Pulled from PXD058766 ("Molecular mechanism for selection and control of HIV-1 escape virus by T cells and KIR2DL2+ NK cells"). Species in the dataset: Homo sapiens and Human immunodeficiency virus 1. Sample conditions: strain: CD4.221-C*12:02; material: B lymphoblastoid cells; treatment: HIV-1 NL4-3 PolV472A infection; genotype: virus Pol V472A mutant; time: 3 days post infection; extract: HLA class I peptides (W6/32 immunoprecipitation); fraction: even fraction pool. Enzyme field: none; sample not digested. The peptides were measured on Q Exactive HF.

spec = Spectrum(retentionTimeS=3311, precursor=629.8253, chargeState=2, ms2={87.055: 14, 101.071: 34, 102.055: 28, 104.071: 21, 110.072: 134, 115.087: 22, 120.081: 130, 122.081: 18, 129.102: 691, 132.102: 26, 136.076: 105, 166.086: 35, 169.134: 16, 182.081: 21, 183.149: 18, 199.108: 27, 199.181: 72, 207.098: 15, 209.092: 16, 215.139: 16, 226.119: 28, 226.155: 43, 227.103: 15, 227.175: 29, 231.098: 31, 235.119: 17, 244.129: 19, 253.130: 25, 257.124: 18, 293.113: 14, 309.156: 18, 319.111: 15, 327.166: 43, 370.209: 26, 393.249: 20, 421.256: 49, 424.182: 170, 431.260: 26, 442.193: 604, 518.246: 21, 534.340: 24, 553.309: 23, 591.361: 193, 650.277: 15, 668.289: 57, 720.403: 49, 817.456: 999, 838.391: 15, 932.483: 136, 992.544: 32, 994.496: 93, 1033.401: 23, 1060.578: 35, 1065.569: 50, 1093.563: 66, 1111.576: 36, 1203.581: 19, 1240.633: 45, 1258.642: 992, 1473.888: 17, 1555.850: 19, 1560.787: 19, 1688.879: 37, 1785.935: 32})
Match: (pyro)-QSKDPEGLRVF, probability 99%
Chemical formula: C56H87N15O18
Explained intensity: 69%
Backbone bonds with an ion: 9 of 10
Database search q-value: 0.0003
Precursor neutral mass: 1257.636 Da
Stretches of unproven order: Q1-S2
Peaks accounted for: imm Q (101.071) | imm E (102.055) | imm F (120.081) | y1+ (166.086) | internal PE-CO (199.108) | internal PE-H2O (209.092) | internal PE (227.103) | internal KD (244.129) | b3-H2O+ (309.156) | b3+ (327.166) | y3+ (421.256) | b4-H2O+ (424.182) | b4+ (442.193) | y4+ (534.340) | internal PEGLR (553.309) | y5+ (591.361) | b6-H2O+ (650.277) | b6+ (668.289) | y6+ (720.403) | y7+ (817.456) | b8+ (838.391) | y8+ (932.483) | b9+ (994.496) | y9+ (1060.578) | a10+ (1065.569) | b10+ (1093.563) | prec+ (1258.642)